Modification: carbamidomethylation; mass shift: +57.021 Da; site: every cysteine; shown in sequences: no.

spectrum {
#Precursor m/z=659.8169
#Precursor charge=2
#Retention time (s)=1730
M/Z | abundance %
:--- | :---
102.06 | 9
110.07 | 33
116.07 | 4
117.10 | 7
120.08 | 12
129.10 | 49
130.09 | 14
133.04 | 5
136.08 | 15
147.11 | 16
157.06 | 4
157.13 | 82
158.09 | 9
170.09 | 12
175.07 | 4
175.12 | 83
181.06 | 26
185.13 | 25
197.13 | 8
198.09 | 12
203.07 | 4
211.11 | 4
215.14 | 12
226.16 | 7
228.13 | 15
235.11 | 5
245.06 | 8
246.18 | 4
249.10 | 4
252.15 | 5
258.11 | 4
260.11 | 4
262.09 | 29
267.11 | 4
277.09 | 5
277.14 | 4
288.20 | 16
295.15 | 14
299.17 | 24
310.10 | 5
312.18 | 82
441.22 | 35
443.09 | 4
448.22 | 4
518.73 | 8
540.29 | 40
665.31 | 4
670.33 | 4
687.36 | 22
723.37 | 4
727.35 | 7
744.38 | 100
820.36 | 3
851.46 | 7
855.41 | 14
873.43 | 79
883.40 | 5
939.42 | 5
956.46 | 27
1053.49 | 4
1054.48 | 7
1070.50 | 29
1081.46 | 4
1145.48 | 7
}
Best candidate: AINM[+15.9949]EGFVEHR (confidence 0.99)
Matched intensity: 71% | Bond coverage: 9 of 10 | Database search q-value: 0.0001 | Neutral mass: 1317.619 Da | Residues the ladder does not order: A1-I2
Ions assigned: imm. E = 102.06, imm. H = 110.07, imm. F = 120.08, a(2) = 157.13, y(1)-17 = 158.09, y(1) = 175.12, b(2) = 185.13, internal IN = 228.13, internal EH-18 = 249.10, internal NM[+15.9949] = 262.09, internal EH = 267.11, internal M[+15.9949]E = 277.09, y(2)-17 = 295.15, b(3) = 299.17, y(2) = 312.18, y(3) = 441.22, y(4) = 540.29, y(5)-17 = 670.33, y(5) = 687.36, y(6)-17 = 727.35, y(6) = 744.38, y(7)-18 = 855.41, y(7) = 873.43, y(8)-64 = 956.46, y(9)-64 = 1070.50

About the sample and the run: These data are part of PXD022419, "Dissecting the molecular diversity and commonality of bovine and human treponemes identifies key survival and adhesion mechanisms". Recorded for this sample: organism: Treponema sp. T19; material: cell pellet. Digestion was done with trypsin. These spectra were measured on Q Exactive.